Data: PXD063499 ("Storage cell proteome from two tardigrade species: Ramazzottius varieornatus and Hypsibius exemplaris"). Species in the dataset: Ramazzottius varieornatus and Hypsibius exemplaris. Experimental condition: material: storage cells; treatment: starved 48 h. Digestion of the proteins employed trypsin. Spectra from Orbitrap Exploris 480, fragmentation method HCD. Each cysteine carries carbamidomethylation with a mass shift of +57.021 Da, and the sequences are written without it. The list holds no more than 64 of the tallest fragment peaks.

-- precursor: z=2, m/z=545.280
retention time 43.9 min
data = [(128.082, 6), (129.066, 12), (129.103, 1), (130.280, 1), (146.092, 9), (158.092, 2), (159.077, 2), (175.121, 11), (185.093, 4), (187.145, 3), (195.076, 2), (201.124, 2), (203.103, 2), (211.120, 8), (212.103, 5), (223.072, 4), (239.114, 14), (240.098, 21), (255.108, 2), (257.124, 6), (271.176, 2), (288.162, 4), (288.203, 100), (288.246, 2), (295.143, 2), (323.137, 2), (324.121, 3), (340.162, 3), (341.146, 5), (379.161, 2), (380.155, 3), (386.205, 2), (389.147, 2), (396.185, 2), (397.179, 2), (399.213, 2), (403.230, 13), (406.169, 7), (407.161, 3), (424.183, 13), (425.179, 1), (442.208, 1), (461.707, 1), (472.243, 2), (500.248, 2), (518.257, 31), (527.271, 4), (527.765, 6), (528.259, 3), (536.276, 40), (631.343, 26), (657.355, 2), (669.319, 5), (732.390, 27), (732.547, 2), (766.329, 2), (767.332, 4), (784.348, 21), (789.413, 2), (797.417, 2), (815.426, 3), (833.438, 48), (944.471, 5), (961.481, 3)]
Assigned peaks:
158.092 y1-NH3
175.121 y1
185.093 internal TT-H2O
203.103 internal TT
239.114 b2-H2O
240.098 b2-NH3
257.124 b2
271.176 y2-NH3
288.203 y2
340.162 b3-H2O
341.146 b3-NH3
386.205 y3-NH3
403.230 y3
472.243 y8-H2O++
500.248 y4-H2O
518.257 y4
536.276 prec-H2O++
631.343 y5
669.319 b6-H2O
732.390 y6
784.348 b7-H2O
815.426 y7-H2O
833.438 y7
944.471 y8-NH3
Hits: {"QQTTIDDIR": "very strong, 99%"}
Formula: C44H76N14O18; Explained intensity: 74%; Source protein: RRM domain-containing protein (BV898_06904, A0A1W0WV47); Protein positions: 398-406; Neutral mass: 1088.545 Da